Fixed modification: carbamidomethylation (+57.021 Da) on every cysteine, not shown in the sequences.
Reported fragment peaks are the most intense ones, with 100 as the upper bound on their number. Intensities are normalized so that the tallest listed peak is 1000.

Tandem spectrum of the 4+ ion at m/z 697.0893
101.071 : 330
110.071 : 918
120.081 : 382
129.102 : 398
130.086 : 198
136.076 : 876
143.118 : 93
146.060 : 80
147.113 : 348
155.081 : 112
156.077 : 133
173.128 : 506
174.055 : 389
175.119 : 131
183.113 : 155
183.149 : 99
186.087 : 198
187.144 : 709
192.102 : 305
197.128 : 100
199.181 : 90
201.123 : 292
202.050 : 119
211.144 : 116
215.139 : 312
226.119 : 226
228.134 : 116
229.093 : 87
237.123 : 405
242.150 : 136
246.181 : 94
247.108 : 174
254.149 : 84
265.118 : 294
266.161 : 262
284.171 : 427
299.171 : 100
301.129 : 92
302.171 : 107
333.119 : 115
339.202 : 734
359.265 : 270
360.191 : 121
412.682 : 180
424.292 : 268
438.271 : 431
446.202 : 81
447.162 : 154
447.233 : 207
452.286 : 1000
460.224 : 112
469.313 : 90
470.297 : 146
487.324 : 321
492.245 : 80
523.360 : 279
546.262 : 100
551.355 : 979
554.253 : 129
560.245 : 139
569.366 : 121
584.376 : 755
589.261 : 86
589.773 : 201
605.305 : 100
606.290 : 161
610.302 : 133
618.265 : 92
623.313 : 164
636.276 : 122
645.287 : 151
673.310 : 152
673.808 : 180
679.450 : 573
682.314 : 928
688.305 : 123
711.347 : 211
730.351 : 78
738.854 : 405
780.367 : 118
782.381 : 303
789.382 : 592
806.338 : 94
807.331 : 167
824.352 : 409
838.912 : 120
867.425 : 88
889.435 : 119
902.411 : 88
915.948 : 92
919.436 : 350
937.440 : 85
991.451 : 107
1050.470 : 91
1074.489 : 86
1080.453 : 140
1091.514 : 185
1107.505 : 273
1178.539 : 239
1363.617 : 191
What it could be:
1. YTLNNW[Dioxidation]LATVTLGQAGMHATYYHK - 0.90
Chemical formula: C126H185N33O37S
Precursor mass error: -1.8 ppm
Explained intensity: 60%
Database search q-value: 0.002
Protein match: Mitochondrial import receptor subunit TOM40 homolog (TOMM40, O96008)
Protein positions: 254-277
Species: Homo sapiens
Observed mass: 2784.328 Da
Stretches of unproven order: Y1-T2, L3-N4, G13-Q14, G16-M17
Annotated peaks:
Q immonium: 101.071
H immonium: 110.071
y1-H2O: 129.102
y1-NH3: 130.086
Y immonium: 136.076
y1: 147.113
int. TV-CO: 173.128
int. TV-H2O: 183.113
int. GQ: 186.087
int. TL-CO: 187.144
int. TL-H2O: 197.128
int. TV: 201.123
int. TL: 215.139
int. LN: 228.134
int. NN: 229.093
a2: 237.123
b2-H2O: 247.108
b2: 265.118
y2-H2O: 266.161
y2: 284.171
int. LGQ: 299.171
int. YH: 301.129
int. TVT: 302.171
int. NW[Dioxidation]: 333.119
b3-H2O: 360.191
int. NW[Dioxidation]L: 446.202
int. NNW[Dioxidation]: 447.162
y3: 447.233
y7(2+): 460.224
b4: 492.245
y9(2+): 554.253
int. LNNW[Dioxidation]: 560.245
b5-NH3: 589.261
y10(2+): 589.773
b5: 606.290
y4: 610.302
y11-NH3(2+): 645.287
y12-H2O(2+): 673.310
y12-H2O(2+)+i: 673.808
y12(2+): 682.314
y5: 711.347
y13(2+): 738.854
y14-H2O(2+): 780.367
y6: 782.381
y14(2+): 789.382
b6-H2O: 806.338
b6-NH3: 807.331
b6: 824.352
y15(2+): 838.912
y16(2+): 889.435
y7-NH3: 902.411
y17-H2O(2+): 915.948
y7: 919.436
b7: 937.440
b8-NH3: 991.451
b9-H2O: 1091.514
y9: 1107.505
y10: 1178.539
y12: 1363.617

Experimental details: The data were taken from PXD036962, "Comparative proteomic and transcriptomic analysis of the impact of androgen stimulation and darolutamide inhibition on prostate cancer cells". The sample derives from Homo sapiens. Recorded for this sample: strain: VCaP; material: prostate cancer cell line. The proteins had been digested by trypsin. Spectra were recorded on Q Exactive Plus using HCD fragmentation.